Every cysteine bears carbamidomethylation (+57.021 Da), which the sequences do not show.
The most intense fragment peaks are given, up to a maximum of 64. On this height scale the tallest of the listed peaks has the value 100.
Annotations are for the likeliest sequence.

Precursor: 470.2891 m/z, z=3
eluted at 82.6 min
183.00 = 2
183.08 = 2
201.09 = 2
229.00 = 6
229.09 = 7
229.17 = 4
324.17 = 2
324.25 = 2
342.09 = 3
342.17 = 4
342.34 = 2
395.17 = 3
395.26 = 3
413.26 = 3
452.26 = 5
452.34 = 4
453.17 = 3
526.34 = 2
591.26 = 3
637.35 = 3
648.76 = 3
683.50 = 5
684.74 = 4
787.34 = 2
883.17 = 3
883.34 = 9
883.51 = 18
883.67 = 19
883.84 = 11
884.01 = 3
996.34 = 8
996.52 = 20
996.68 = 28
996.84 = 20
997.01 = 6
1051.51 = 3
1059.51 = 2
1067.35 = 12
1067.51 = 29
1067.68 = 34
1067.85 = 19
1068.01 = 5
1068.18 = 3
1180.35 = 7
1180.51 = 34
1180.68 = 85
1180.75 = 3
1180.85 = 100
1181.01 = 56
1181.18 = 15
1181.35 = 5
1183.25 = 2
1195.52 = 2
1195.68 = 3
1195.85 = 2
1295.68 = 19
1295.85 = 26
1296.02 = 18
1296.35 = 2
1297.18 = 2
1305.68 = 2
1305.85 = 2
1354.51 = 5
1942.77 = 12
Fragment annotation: 683.50 y6, 883.67 y8, 996.68 y9, 1067.68 y10, 1180.85 y11, 591.26 y11^2+, 1295.85 y12, 648.76 y12^2+, 229.09 b2, 413.26 b4, 526.34 b5, 324.25 b3-18, 395.26 b4-18, 201.09 a2
What it could be:
#1 LDLAIAELKPGIR, probability 0.80

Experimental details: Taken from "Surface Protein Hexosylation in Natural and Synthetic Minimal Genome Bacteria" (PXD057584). Species listed for the study: Mycoplasmoides genitalium G37 and Mycoplasma mycoides subsp. capri str. GM12. Experimental condition: strain: JCVI-Syn3A; material: membrane-enriched cell fraction; genotype: synthetic minimal genome; medium: SP4 medium with 3 mg/mL maltose; time: stationary phase; extract: trypsin/Lys-C digest, C18 cleanup. Peptides were generated by digestion with trypsin. Instrument used: LTQ Orbitrap Velos Pro. Expect fragment mass errors of up to 0.5 m/z.